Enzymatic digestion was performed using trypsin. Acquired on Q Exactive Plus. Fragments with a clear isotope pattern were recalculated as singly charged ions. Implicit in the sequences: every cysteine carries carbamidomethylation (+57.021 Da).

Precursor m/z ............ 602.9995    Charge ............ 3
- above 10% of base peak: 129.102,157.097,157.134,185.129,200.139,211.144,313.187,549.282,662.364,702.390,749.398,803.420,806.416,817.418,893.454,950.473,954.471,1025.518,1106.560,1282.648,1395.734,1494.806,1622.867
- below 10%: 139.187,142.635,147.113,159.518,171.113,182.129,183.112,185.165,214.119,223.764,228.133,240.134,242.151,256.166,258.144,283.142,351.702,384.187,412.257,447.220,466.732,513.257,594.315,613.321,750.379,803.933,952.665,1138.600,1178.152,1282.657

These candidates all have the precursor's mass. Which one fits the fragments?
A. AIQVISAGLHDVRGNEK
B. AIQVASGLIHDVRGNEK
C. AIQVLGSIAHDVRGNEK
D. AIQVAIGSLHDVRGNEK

C. Match counts for b and y ions: 13 for A, 12 for B, 17 for C and 12 for D.

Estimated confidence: confident
Fragment assignments:
129.102 → y1-H2O
147.113 → y1
157.134 → a2
171.113 → int. LG
185.129 → b2
200.139 → int. QV-CO
228.133 → int. QV
242.151 → int. IQ
258.144 → y2-H2O
313.187 → b3
351.702 → y6++
412.257 → b4
447.220 → y4
513.257 → y9++
613.321 → y11++
702.390 → y6
803.420 → y15-NH3++
817.418 → y7
954.471 → y8
1025.518 → y9
1138.600 → y10
1282.648 → y12
1395.734 → y13
1494.806 → y14
1622.867 → y15